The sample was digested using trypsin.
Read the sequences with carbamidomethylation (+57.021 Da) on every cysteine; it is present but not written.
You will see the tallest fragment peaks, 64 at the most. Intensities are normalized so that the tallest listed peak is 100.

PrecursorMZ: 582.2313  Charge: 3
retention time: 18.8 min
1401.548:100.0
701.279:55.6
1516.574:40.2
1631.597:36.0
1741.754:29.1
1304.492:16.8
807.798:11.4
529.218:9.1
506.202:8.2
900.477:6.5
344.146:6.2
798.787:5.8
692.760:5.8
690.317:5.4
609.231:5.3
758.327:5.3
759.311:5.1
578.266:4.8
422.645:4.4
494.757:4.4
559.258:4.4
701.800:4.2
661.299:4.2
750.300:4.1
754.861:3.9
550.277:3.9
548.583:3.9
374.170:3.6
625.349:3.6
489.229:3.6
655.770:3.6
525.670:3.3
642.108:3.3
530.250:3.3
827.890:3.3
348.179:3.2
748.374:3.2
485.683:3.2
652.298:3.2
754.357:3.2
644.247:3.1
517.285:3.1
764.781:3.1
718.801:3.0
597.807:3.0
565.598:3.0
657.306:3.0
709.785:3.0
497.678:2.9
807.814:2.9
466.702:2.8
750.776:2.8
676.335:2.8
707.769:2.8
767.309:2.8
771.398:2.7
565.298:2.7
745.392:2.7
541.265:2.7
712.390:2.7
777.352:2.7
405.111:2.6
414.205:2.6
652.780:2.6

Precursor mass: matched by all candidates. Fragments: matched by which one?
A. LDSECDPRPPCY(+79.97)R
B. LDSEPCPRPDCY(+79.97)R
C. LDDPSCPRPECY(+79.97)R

Answer: C (LDDPSCPRPECY(+79.97)R). Matched b and y ions by option: 2 for A, 2 for B and 8 for C.

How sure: 0.99
Identified fragments: 344.15 b3+ | 529.22 y7++ | 609.23 y8++ | 692.76 y10-NH3++ | 701.28 y10++ | 767.31 b7-H2O+ | 807.80 y12-NH3++ | 1304.49 y9+ | 1401.55 y10+ | 1516.57 y11+ | 1631.60 y12+